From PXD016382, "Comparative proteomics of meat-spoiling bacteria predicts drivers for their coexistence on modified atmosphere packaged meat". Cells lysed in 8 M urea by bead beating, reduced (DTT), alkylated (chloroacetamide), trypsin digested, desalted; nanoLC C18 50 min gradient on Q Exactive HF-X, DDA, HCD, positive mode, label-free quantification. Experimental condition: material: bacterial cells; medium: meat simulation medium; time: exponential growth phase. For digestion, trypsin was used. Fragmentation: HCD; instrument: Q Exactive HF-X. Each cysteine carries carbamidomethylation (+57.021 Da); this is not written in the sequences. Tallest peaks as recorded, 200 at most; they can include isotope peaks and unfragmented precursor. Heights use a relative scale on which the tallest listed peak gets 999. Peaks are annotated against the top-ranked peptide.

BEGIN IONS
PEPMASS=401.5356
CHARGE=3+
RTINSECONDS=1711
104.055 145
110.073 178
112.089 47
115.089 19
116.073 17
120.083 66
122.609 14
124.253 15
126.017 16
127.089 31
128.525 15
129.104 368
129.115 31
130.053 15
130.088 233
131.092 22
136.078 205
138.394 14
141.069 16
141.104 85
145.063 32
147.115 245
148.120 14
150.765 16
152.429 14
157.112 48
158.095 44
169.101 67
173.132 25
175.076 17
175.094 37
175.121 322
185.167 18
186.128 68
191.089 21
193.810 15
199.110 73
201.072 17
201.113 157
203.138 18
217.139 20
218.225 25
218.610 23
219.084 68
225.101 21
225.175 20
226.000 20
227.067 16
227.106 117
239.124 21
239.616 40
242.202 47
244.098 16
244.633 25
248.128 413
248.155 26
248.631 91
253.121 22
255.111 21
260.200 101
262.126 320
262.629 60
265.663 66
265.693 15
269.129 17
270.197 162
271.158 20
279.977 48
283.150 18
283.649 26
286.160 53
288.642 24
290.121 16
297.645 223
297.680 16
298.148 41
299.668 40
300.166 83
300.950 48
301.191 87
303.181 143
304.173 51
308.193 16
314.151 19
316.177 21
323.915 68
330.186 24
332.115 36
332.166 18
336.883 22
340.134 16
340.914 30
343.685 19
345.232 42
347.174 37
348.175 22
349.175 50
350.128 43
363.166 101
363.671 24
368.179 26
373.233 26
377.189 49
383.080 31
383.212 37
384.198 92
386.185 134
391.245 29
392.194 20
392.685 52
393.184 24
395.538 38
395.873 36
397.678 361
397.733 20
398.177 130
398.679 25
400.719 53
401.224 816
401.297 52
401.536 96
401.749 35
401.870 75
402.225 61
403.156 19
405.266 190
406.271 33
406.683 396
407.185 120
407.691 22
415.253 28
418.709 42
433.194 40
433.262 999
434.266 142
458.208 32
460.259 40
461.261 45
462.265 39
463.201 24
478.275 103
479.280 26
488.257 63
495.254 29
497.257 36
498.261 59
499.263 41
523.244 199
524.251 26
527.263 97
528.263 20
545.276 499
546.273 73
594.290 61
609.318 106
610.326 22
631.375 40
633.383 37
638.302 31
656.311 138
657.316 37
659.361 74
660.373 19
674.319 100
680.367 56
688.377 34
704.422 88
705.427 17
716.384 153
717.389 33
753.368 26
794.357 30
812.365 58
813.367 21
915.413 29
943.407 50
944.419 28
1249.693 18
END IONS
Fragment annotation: 147.115: y1; 260.200: y2; 391.245: y3; 478.275: y4; 609.318: y5; 271.158: b2; 386.185: b3; 523.244: b4; 262.126: b4^2; 297.645: b5^2; 363.166: b6^2; 812.365: b7; 406.683: b7^2; 943.407: b8; 129.104: y1-H2O; 130.088: y1-NH3; 373.233: y3-H2O; 332.166: y6-NH3^2; 915.413: y8-NH3; 253.121: b4-H2O^2; 288.642: b5-H2O^2; 397.678: b7-H2O^2; 463.201: b8-H2O^2; 401.536: parent^3; 290.121: int. AMS; 332.115: int. MSM-H2O; 350.128: int. MSM; 104.055: immonium M; 110.073: immonium H; 112.089: immonium R-NH3; 129.115: immonium R; 131.092: y1-NH3+i; 148.120: y1+i; 262.629: b4^2+i; 298.148: b5^2+i; 363.671: b6^2+i; 398.177: b7-H2O^2+i; 398.679: b7-H2O^2+2i; 401.870: parent^3+i; 407.185: b7^2+i; 479.280: y4+i; 524.251: b4+i; 610.326: y5+i; 813.367: b7+i
Match: NRDHAMSMLK - high
Mods: none
Cleavages seen: 8 of 9
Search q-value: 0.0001
Source protein: Peptide chain release factor 2 (prfB, A0A291BYI4)
Taxon: Brochothrix thermosphacta
Precursor neutral mass: 1201.585 Da
Order not fixed by the main ion series: N1-R2
Likely interfering peptide: RLYPEGSPER, 3+, precursor 401.88. Ions: 175.121: y1; 270.197: b2; 433.262: b3; 545.276: y5; 659.361: b5; 674.319: y6; 716.384: b6